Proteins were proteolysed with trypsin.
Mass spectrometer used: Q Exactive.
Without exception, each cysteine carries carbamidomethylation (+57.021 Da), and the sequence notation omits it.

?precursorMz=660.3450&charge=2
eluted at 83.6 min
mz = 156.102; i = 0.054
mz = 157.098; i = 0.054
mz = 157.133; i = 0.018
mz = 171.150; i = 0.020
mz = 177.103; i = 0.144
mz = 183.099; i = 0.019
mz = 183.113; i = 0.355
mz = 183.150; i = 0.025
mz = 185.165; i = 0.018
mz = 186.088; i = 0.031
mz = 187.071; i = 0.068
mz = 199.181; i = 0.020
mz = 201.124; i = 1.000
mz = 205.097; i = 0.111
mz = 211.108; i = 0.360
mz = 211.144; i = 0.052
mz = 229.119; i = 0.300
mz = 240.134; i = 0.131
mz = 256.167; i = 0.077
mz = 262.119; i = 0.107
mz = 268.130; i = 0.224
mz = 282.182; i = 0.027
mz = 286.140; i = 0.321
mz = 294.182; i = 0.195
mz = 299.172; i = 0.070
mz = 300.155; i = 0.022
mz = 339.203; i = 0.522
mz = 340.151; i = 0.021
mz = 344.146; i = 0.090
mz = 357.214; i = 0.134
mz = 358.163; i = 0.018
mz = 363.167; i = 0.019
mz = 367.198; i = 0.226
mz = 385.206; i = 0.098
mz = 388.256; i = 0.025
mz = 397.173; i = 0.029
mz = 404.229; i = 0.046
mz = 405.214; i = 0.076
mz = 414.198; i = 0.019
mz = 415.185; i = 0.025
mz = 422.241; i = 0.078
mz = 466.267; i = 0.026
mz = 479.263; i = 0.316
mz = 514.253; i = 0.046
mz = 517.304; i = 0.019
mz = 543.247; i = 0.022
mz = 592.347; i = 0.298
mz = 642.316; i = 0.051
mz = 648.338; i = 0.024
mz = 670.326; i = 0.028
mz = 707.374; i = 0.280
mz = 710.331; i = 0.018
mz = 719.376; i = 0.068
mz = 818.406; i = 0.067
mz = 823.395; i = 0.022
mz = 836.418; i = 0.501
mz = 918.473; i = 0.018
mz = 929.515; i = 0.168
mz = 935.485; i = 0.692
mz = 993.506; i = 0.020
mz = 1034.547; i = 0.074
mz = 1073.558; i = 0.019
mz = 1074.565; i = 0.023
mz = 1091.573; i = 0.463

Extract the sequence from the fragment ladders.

The precursor is at m/z 660.3450, its charge is 2+, and its neutral mass is 1318.675 Da.

The y series goes from the C-terminus, and its starting value is water plus a proton (19.018):
y2 294.182: +275.164 = a gap (could be F + K, in either order)
y3 422.241: +128.059 = Q
y4 479.263: +57.022 = G
y5 592.347: +113.084 = L/I
y6 707.374: +115.027 = D
y7 836.418: +129.044 = E
y8 935.485: +99.067 = V
y9 1034.547: +99.062 = V
y10 1091.573: +57.026 = G
MH+ exceeds the last y ion by 228.11, corresponding to a gap (could be D + L/I, or E + V, or M + P, in either order)

b ions read from the N-terminal end; the starting point is a proton (1.007):
b2 229.119: +228.112 = a gap (could be D + L/I, or E + V, or M + P, in either order)
b3 286.140: +57.021 = G
b4 385.206: +99.066 = V

Reading, N- to C-terminus: <gap 228.112>GVVEDLGQ<gap 275.164> (unresolved stretches are given as masses). L = Leu or Ile.

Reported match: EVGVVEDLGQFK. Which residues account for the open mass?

228.112 = EV (calculated 228.111)
275.164 = FK (calculated 275.163)
Calculated mass 1318.677 Da; observed 1318.675 Da.

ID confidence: 99%
Fragment assignments: 157.098: internal VG, 186.088: internal GQ, 201.124: a2, 211.108: b2-H2O, 229.119: b2, 256.167: internal VGV, 268.130: b3-H2O, 286.140: b3, 294.182: y2, 299.172: internal LGQ, 340.151: internal EDL-H2O, 344.146: internal VED, 357.214: a4, 358.163: internal EDL, 367.198: b4-H2O, 385.206: b4, 404.229: y3-H2O, 405.214: y3-NH3, 414.198: internal DLGQ, 415.185: internal EDLG, 422.241: y3, 466.267: b5-H2O, 479.263: y4, 592.347: y5, 707.374: y6, 710.331: b7-H2O, 818.406: y7-H2O, 836.418: y7, 935.485: y8, 1034.547: y9, 1073.558: y10-H2O, 1074.565: y10-H2O 13C, 1091.573: y10